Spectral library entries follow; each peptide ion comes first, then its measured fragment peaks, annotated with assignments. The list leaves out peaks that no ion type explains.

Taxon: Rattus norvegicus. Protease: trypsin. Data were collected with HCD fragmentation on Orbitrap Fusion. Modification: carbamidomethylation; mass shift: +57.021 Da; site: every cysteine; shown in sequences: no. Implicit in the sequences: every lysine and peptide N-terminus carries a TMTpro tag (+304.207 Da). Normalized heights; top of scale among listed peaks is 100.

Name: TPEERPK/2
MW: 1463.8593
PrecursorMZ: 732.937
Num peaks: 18
305.214 33 tag ion
378.267 20 a1
406.262 100 b1
417.262 13 y4++
451.320 10 y1
530.309 11 y6++
548.373 76 y2
632.357 19 b3
687.447 12 y3-NH3
704.474 38 y3
723.932 12 precursor-H2O++
724.425 42 precursor-NH3++
761.400 10 b4
833.516 58 y4
900.475 11 b5-NH3
917.501 14 b5
1042.585 18 y6-NH3
1059.611 86 y6
Assignment confidence: high, 95%

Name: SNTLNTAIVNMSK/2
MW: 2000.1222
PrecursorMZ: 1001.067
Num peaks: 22
305.214 69 tag ion
392.246 49 b1
451.320 100 y1
506.289 39 b2
538.352 63 y2
579.342 12 a3
607.337 52 b3
669.392 36 y3
692.425 12 a4
720.421 47 b4
783.434 46 y4
834.463 42 b5
882.504 35 y5
935.514 23 b6
988.537 22 b7-H2O
995.587 19 y6
996.589 20 y6 M+1
1006.548 51 b7
1007.551 52 b7 M+1
1119.633 31 b8
1120.633 41 b8 M+1
1218.700 17 b9
Assignment confidence: very high, 99%